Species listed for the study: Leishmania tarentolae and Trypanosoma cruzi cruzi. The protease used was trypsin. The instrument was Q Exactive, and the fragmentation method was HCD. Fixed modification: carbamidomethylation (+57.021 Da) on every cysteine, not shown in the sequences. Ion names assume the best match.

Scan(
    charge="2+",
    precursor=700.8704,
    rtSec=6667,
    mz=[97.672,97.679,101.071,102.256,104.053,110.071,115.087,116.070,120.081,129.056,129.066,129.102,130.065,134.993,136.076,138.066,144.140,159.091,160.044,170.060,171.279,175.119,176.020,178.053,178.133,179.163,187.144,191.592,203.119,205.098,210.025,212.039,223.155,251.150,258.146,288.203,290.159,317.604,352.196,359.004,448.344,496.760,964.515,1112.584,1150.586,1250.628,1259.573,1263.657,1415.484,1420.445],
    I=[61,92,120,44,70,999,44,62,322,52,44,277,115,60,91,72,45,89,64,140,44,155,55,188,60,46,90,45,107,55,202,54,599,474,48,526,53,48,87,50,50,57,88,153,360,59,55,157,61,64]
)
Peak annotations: 110.071 (imm. H) | 223.155 (a2) | 251.150 (b2) | 1150.586 (y10) | 120.081 (imm. F) | 1263.657 (y11) | 175.119 (y1) | 964.515 (y8) | 352.196 (y3-NH3) | 290.159 (b3-H2O)
Best hit: HLGEFFTLSPPR (90%)
Backbone bonds with an ion: 4 of 11; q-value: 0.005; Protein match: SAM-dependent MTase RsmB/NOP-type domain-containing protein (LtaPh_1712800, A0A640KE08); Stretches of unproven order: G3-E4, F5-P11